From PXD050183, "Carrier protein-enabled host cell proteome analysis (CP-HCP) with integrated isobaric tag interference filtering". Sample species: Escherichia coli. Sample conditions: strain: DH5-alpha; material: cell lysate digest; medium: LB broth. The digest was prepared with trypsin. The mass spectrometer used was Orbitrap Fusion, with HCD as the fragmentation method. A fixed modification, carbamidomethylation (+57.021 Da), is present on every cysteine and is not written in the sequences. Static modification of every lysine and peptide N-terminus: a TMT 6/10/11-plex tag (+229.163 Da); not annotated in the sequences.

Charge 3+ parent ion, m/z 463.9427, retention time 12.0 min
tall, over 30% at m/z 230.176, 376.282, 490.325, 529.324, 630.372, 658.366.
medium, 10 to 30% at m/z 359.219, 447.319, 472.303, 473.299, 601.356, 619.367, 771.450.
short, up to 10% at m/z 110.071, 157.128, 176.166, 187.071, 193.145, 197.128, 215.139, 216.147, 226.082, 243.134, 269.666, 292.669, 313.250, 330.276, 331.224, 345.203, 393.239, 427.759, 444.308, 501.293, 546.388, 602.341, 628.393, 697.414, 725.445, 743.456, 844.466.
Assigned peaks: 376.282 (y1), 490.325 (y2), 619.367 (y3), 359.219 (b1), 472.303 (b2), 529.324 (b3), 658.366 (b4), 771.450 (b5), 473.299 (y2-NH3), 601.356 (y3-H2O), 602.341 (y3-NH3), 844.466 (y5-NH3), 331.224 (a1), 444.308 (a2), 630.372 (a4), 743.456 (a5)
Possible sequences:
1. EIGELENK 99%
Elemental formula: C55[13C]8H106N12[15N]2O20
Calculated mass: 1388.7917 Da
Error: +10.5 ppm
Explained intensity: 76%
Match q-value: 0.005
Source protein: Phage shock protein A (pspA, P0AFM7)
Position in protein: 121-128
Precursor neutral mass: 1388.806 Da
Order not shown by the fragments: none